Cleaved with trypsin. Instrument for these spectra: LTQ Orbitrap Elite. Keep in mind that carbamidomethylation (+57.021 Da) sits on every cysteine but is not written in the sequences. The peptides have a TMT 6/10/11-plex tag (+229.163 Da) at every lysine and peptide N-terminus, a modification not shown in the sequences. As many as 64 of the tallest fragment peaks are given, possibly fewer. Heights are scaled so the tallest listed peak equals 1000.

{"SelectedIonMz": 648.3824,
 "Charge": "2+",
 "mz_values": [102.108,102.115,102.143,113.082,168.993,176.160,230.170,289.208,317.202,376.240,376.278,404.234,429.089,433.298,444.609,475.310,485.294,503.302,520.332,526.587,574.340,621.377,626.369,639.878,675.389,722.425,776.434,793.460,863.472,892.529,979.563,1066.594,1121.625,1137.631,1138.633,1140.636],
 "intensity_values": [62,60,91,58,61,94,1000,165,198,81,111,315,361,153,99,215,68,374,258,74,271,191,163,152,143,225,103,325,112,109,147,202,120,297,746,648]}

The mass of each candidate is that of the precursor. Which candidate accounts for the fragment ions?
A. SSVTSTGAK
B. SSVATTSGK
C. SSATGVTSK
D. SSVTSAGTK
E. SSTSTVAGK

Candidate B. b and y ions that find a matching peak: 7 for A, 15 for B, 5 for C, 7 for D and 7 for E.

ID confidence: 99%
Annotation:
376.278: y(1) +K
433.298: y(2) +G
520.332: y(3) +S
621.377: y(4) +T
722.425: y(5) +T
793.460: y(6) +A
892.529: y(7) +V
979.563: y(8) +S
317.202: b(1) +S
404.234: b(2) +S
503.302: b(3) +V
574.340: b(4) +A
675.389: b(5) +T
776.434: b(6) +T
863.472: b(7) +S
485.294: b(3)-H2O
289.208: a(1)
376.240: a(2)
475.310: a(3)
230.170: intact tag